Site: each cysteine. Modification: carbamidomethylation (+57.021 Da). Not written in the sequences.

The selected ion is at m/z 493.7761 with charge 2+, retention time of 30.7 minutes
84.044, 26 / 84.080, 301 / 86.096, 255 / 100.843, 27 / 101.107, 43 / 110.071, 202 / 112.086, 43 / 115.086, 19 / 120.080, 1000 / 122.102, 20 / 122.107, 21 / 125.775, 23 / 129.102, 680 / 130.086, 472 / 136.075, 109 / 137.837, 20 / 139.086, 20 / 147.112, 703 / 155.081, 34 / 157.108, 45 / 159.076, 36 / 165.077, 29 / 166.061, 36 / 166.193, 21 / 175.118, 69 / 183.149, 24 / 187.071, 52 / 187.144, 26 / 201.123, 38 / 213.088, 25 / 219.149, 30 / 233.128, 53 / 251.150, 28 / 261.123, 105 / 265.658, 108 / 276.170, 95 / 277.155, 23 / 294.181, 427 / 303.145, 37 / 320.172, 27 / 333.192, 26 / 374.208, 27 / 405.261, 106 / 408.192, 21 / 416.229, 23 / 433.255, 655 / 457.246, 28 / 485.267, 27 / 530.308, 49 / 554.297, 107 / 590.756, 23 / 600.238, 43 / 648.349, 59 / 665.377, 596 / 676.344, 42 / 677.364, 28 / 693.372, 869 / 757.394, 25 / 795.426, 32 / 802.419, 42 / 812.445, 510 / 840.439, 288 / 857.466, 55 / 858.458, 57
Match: RYLPYFK
Probability correct: 0.99
Runners-up: none close
Formula: C50H71N11O10 | Precursor error: -0.9 ppm | Explained intensity: 86% | Cleavages seen: 5 of 6 | Neutral mass: 985.538 Da | Order taken from the database: R1-Y2
Peak assignments:
147.112 y1
294.181 y2
457.246 y3
554.297 y4
320.172 b2
433.255 b3
530.308 b4
265.658 b4 2+
693.372 b5
840.439 b6
129.102 y1-H2O
130.086 y1-NH3
276.170 y2-H2O
277.155 y2-NH3
303.145 b2-NH3
416.229 b3-NH3
676.344 b5-NH3
405.261 a3
665.377 a5
812.445 a6
485.267 prec-NH3 2+
233.128 internal PY-CO
261.123 internal PY
374.208 internal YLP
408.192 internal PYF
84.080 imm(K-NH3)
86.096 imm(L/I)
101.107 imm(K)
112.086 imm(R-NH3)
120.080 imm(F)
136.075 imm(Y)

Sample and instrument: Organism: Prevotella intermedia ATCC 25611 = DSM 20706. Experimental condition: strain: ATCC 25611; medium: brain-heart infusion and tryptic soy broth with hemin, vitamin K and cysteine; time: 24 h growth. The digestion used trypsin. The instrument in this experiment was Orbitrap Fusion Lumos.